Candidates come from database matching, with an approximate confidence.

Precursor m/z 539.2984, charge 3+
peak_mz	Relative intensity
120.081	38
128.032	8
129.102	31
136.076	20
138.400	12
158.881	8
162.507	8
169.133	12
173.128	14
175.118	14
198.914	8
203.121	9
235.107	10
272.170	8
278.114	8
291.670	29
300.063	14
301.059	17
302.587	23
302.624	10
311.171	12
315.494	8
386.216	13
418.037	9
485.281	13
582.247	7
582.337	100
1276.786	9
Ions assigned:
- imm(Y), 136.076
- y1, 175.118
- y2, 272.170
- b2, 278.114
- y5^2, 291.670
- internal-PVN, 311.171
- y3, 386.216
- y4, 485.281
- y5, 582.337
Suggested sequence: NYKIESVSIPVNPR (confidence 90%)
Elemental formula: C72H118N20O22; Share of listed intensity explained: 46%; Bonds covered: 6 of 13; Residues whose order the peaks leave open: N1-Y2, K3-I9

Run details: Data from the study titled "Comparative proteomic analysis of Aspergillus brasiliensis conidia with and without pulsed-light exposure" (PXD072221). Sample: Aspergillus brasiliensis CBS 101740. Recorded for this sample: strain: CBS 101740; material: conidia; treatment: untreated control; dose: 0 J/cm2. The sample was digested using trypsin. The mass spectrometer used for acquisition was Q Exactive HF.